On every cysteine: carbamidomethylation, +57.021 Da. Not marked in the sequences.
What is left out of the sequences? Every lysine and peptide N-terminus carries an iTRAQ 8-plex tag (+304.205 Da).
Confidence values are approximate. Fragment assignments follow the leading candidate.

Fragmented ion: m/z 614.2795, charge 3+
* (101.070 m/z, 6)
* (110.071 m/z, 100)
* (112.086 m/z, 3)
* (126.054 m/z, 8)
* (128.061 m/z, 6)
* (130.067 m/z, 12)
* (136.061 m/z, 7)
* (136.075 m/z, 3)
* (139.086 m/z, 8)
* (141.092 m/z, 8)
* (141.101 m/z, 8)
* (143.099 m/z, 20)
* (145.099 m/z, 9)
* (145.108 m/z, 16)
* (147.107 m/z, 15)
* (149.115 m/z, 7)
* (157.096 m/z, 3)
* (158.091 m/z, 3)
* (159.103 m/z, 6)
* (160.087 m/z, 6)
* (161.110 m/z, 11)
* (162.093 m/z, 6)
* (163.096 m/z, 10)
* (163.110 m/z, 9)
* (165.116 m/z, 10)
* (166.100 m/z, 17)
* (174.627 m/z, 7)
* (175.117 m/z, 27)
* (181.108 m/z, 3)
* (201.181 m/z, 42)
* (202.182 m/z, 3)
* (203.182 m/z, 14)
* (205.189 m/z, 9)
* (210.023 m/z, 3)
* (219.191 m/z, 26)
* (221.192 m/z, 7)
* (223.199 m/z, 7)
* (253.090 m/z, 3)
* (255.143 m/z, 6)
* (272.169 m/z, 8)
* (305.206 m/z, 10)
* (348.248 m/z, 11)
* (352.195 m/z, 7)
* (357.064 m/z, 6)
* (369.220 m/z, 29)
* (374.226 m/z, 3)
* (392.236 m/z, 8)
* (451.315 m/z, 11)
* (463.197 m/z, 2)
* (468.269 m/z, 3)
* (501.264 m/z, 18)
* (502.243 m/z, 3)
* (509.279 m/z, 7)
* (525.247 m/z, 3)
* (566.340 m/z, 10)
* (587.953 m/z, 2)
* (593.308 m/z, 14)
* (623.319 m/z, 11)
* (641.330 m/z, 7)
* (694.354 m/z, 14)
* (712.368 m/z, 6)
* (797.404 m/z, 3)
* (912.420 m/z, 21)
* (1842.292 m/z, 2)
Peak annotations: 175.117 y1, 272.169 y2, 369.220 y3, 392.236 b1, 593.308 b3, 797.404 b5, 912.420 b6, 525.247 b7++, 158.091 y1-NH3, 255.143 y2-NH3, 352.195 y3-NH3, 509.279 y5-H3PO4, 623.319 y6-H3PO4, 694.354 y7-H3PO4, 502.243 y10-H3PO4++, 110.071 Imm-H, 112.086 Imm-R-NH3
Best match: SSNFGDHANAS[+79.9663]PPR, 99%
Elemental formula: C67[13C]7H114N24[15N]O28P
Calculated mass: 1839.8208 Da
Precursor mass error: -2.2 ppm
Protein match: Protein purity of essence (poe, Q9VLT5)
Location: 3041-3054

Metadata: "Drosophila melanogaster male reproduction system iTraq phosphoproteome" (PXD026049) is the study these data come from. Material from Drosophila melanogaster was analysed. Sample details: material: male reproductive system (testis, accessory gland, ejaculatory duct, ejaculatory bulb); extract: TiO2 phosphopeptide enrichment; mixed conditions: Wolbachia wMel-infected and uninfected males, 3 replicates each. The sample was digested using trypsin. The measurements used Q Exactive HF as the mass spectrometer and HCD for fragmentation.